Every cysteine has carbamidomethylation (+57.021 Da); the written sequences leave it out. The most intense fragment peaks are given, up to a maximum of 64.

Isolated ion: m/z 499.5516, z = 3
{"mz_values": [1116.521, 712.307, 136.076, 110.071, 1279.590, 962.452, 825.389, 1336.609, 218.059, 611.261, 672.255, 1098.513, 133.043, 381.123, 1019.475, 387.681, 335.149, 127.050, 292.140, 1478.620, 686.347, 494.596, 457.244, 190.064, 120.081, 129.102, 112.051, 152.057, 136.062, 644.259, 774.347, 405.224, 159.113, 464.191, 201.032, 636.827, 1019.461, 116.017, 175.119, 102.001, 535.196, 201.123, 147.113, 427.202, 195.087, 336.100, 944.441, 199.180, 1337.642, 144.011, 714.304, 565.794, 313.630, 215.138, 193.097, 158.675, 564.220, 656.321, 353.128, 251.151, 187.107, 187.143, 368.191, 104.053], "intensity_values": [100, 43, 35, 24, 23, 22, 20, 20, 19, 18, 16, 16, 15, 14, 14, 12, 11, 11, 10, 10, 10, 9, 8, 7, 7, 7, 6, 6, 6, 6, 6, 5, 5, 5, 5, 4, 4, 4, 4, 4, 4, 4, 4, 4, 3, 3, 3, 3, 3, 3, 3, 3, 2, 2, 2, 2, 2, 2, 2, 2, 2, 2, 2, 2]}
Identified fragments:
y_1 175.12
y_2 335.15
y_3 464.19
y_4 611.26
y_5 712.31
y_6 825.39
y_7 962.45
y_8 1019.48
y_9 1116.52
y_10 1279.59
y_10+++ 427.20
y_11 1336.61
b_2 218.06
b_3 381.12
b_5 535.20
b_6 672.26
y_7-H2O 944.44
y_9-H2O 1098.51
a_1 133.04
a_2 190.06
a_3 353.13
a_6 644.26
internal LT-CO 187.14
internal GH 195.09
internal LT 215.14
internal HL 251.15
internal PGH 292.14
internal PGHL 405.22
immonium H 110.07
immonium F 120.08
immonium Y 136.08
Candidate sequences:
1) CGYPGHLTFECR: 99%
Modified residues: only the fixed ones
Chemical formula: C64H93N19O19S2
Monoisotopic mass: 1495.6337 Da
Precursor error: -0.5 ppm
Explained intensity: 75%
Bonds covered: 11 of 11
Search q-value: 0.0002
From protein: Protein SREK1IP1 (SREK1IP1, Q8N9Q2)
Protein positions: 18-29
Organism: Homo sapiens
Precursor neutral mass: 1495.633 Da

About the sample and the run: Sample species: Homo sapiens. Sample conditions: strain: HCT116; material: cells; treatment: DSP crosslinking; extract: immunoprecipitation, on-bead tryptic digest. Digestion protease: trypsin. The mass spectrometer used for acquisition was Q Exactive Plus. Processing: isotope clusters collapsed and converted to charge 1; other peaks left as measured.